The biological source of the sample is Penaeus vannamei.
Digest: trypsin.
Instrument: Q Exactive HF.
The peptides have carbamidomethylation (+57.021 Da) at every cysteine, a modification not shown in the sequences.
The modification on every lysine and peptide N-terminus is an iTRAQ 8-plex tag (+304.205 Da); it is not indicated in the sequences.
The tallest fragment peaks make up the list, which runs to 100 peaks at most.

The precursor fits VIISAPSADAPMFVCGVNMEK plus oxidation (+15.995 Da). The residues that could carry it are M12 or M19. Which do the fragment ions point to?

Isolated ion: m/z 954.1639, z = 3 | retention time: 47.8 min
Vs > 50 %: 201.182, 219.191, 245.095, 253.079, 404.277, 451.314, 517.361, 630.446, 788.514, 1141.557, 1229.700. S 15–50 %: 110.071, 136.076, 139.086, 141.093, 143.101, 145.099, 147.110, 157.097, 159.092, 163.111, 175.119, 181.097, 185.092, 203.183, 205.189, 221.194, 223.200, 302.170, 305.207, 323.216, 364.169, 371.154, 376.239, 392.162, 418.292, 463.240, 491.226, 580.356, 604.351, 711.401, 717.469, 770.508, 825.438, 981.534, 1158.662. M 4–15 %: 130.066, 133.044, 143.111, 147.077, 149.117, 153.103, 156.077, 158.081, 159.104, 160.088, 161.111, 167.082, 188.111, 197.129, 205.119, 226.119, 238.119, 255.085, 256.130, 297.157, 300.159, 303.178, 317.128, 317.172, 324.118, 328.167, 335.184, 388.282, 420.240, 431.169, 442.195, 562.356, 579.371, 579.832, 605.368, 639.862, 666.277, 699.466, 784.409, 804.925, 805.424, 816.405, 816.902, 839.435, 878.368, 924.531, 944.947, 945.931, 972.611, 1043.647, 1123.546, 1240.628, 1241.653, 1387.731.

Supporting ion data: y4 at 825.438, y6 at 981.534 and y7 at 1141.557. Fit: M12, not M19. M12 carries the modification: VIISAPSADAPM[Oxidation]FVCGVNMEK.

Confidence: high, 99%
What each peak is:
mz,ion
133.044,imm(C(cam))
238.119,int SAP-H2O
256.130,int SAP
317.128,int VCG
371.154,int PSAD
392.162,int PM[Oxidation]F
404.277,b1
431.169,int CGVN
442.195,int PSADA
451.314,y1
491.226,int PM[Oxidation]FV
517.361,b2
562.356,y2-H2O
580.356,y2
630.446,b3
699.466,b4-H2O
711.401,y3
717.469,b4
770.508,b5-H2O
788.514,b5
816.405,y11 2+
816.902,y11 2+ M+1
825.438,y4
944.947,y14 2+
972.611,b7
981.534,y6
1043.647,b8
1123.546,y7-H2O
1141.557,y7
1158.662,b9
1229.700,b10
1240.628,y8